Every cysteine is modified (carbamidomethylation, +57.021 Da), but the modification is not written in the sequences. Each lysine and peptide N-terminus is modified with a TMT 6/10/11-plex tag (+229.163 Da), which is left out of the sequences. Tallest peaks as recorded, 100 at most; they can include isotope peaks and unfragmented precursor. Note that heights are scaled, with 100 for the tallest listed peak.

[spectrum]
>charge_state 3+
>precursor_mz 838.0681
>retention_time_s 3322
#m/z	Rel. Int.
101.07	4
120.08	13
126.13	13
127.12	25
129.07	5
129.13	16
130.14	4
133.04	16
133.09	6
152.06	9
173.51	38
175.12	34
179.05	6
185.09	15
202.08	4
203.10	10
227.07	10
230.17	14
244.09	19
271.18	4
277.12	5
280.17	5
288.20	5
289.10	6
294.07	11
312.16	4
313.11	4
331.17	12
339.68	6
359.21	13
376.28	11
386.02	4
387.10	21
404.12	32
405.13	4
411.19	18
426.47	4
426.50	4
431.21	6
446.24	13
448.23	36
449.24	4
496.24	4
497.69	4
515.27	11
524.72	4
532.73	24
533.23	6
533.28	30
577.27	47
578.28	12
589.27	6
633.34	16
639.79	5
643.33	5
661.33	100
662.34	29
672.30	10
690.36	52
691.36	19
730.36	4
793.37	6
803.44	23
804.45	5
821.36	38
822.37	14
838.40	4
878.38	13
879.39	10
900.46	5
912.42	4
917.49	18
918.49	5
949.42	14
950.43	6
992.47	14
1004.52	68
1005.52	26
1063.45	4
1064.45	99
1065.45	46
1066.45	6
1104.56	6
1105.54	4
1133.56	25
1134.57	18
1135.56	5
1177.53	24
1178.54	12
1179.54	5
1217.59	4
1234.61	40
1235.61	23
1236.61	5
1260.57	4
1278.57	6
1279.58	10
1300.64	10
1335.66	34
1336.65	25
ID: ESSQCQDLTTESNLLECIR
Match confidence: 99%
Mods: only the fixed ones
Precursor mass error: +1.6 ppm
Intensity explained: 78%
Cleavages seen: 18 of 18
Taxon: Homo sapiens
Precursor neutral mass: 2511.182 Da
Peptide ends: one end was not made by the enzyme
Fragment matches: b(4) = 661.33, b(7) = 1064.45, y(8) = 1004.52, y(5) = 690.36, y(4) = 577.27, b(7) iso1 = 1065.45, y(10) = 1234.61, b(5) = 821.36, y(3) = 448.23, y(11) = 1335.66, y(1) = 175.12, internal CQD = 404.12, b(3) = 533.28, b(4) iso1 = 662.34, y(8) iso1 = 1005.52, reporter = 127.12, y(9) = 1133.56, y(11) iso1 = 1336.65, b(8) = 1177.53, y(6) = 803.44, y(10) iso1 = 1235.61, y(5) iso1 = 691.36, internal QD = 244.09, y(7) = 917.49, y(9) iso1 = 1134.57, Imm-C(cam) = 133.04, a(4) = 633.34, reporter = 129.13, internal TT-18 = 185.09, b(5) iso1 = 822.37, cleaved tag = 230.17, b(6) = 949.42, reporter = 126.13, b(1) = 359.21, b(2) = 446.24, y(4) iso1 = 578.28, b(8) iso1 = 1178.54, b(3)-18 = 515.27, internal TT = 203.10, a(5) = 793.37, internal QC = 289.10, b(7) iso2 = 1066.45, b(6) iso1 = 950.43, b(9) = 1278.57, y(3)-17 = 431.21, b(8) iso2 = 1179.54, b(4)-18 = 643.33, y(10) iso2 = 1236.61, y(2) = 288.20, y(6) iso1 = 804.45, y(7)-17 = 900.46, y(7) iso1 = 918.49, Imm-Q = 101.07, internal CQD iso1 = 405.13, internal SN = 202.08, y(10)-17 = 1217.59, y(3) iso1 = 449.24, y(2)-17 = 271.18, b(9)-18 = 1260.57, reporter = 130.14

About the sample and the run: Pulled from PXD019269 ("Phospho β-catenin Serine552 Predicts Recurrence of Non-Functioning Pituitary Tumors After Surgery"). The sample is from Homo sapiens. Conditions of this sample: material: pituitary tumour tissue; clinical group: non-functioning pituitary tumour; extract: TiO2 phosphopeptide enrichment; tmt channels: non-invasive/non-recurrent (126), invasive (127, 129), recurrent (130); fraction: bRPLC fraction 7. For digestion, trypsin was used. The spectra come from LTQ Orbitrap, and fragmentation was by HCD.